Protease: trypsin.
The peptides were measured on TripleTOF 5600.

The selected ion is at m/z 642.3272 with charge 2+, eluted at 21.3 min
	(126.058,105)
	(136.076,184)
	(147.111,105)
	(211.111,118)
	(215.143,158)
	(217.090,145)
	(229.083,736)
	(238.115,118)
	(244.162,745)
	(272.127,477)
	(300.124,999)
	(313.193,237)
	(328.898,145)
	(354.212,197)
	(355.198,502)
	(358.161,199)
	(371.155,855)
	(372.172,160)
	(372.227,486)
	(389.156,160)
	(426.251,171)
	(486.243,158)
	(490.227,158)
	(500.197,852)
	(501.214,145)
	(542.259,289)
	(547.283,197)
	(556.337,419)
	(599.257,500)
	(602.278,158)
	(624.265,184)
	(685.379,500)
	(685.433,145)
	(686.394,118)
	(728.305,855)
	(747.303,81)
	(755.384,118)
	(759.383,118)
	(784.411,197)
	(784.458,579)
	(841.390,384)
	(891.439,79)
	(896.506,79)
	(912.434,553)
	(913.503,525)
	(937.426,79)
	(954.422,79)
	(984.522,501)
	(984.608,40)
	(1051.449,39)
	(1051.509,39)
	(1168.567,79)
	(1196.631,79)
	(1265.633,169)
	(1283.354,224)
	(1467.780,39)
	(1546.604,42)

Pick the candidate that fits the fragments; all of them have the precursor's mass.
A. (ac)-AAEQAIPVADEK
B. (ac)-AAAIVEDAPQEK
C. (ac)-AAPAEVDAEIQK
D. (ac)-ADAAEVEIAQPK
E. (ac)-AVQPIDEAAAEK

Candidate D. Compare the matched b and y ions: 1 for A, 1 for B, 1 for C, 16 for D and 1 for E.

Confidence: 99%
Peaks accounted for: b3 (300.124); b4 (371.155); b7 (728.305); b5 (500.197); y2 (244.162); b2 (229.083); y7 (784.458); b9 (912.434); y8 (913.503); y3-NH3 (355.198); y9 (984.522); b6 (599.257); y6 (685.379); y3 (372.227); a3 (272.127); y5 (556.337); b8 (841.390); internal-EVE (358.161); y3-H2O (354.212); y1 (147.111)